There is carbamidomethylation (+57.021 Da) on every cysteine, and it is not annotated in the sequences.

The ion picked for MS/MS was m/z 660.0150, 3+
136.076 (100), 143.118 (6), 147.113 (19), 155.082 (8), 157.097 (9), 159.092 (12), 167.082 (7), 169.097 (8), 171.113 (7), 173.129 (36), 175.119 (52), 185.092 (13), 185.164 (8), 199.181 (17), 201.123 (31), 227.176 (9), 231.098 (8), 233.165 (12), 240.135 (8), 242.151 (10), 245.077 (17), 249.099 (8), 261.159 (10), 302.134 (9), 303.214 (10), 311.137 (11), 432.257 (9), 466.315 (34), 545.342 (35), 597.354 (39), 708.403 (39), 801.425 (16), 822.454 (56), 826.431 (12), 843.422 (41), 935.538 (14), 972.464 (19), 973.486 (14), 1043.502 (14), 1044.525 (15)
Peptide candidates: {"RLPVMMDEALNYLEKR": "99%"}
Mods: none; Intensity explained: 60%; Bond coverage: 11 of 15; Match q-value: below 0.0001; Protein match: Dolichyl-phosphate beta-glucosyltransferase (Alg5, Q9DB25); Position in protein: 79-94; Measured neutral mass: 1977.023 Da; Stretches of unproven order: R1-V4, M6-D7
Peaks accounted for:
136.076 → imm. Y
175.119 → y1
245.077 → int DE
303.214 → y2
432.257 → y3
466.315 → b4
545.342 → y4
597.354 → b5
708.403 → y5
822.454 → y6
843.422 → b7
935.538 → y7
972.464 → b8
1043.502 → b9

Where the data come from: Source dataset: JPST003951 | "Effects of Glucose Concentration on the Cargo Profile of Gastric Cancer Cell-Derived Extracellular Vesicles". The sample is from Mus musculus. Recorded for this sample: strain: GAN-KP gastric cancer cells; material: extracellular vesicles from conditioned medium. The digest was prepared with trypsin. Source instrument: Q Exactive.